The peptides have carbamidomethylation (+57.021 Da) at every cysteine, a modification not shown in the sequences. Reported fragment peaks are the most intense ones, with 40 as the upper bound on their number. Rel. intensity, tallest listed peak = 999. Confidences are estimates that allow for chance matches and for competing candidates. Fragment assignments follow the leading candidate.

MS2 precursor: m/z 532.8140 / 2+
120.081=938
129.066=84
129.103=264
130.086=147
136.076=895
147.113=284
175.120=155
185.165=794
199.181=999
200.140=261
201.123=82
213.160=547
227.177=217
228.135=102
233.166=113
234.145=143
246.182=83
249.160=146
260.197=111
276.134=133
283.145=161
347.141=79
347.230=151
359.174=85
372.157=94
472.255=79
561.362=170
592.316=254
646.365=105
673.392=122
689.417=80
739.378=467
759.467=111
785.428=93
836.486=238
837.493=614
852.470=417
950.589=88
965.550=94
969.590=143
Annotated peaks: 120.081 -> immonium F, 129.103 -> y1-H2O, 130.086 -> y1-NH3, 147.113 -> y1, 185.165 -> a2, 213.160 -> b2, 246.182 -> y2, 347.141 -> internal-SQM, 359.174 -> internal-QMV, 592.316 -> y5, 739.378 -> y6, 852.470 -> y7, 965.550 -> y8
Interpretation: VLIFSQMVK (99%)
PTMs: none
Chemical formula: C50H85N11O12S
Theoretical neutral mass: 1063.6100 Da
Precursor error: +3.2 ppm
Intensity explained: 44%
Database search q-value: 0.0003
Residues the ladder does not order: S5-M7
Likely co-fragmented peptide: LIFQTIISK, 2+, precursor 531.83. Ions: 227.177 -> b2, 234.145 -> y2, 347.230 -> y3, 561.362 -> y5, 689.417 -> y6, 836.486 -> y7

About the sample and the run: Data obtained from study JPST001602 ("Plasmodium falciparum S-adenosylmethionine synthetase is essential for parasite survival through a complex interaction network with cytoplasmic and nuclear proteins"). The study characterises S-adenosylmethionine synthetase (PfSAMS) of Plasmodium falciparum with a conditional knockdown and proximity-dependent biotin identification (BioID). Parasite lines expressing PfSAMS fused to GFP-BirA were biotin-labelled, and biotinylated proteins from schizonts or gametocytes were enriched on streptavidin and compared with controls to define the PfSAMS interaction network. Sample details: organism: Plasmodium falciparum; strain: NF54; extract: streptavidin pull-down of biotinylated proteins; method: nanoLC-MS/MS Orbitrap Exploris 480 DDA positive mode. Enzyme: trypsin. The fragments were produced by HCD.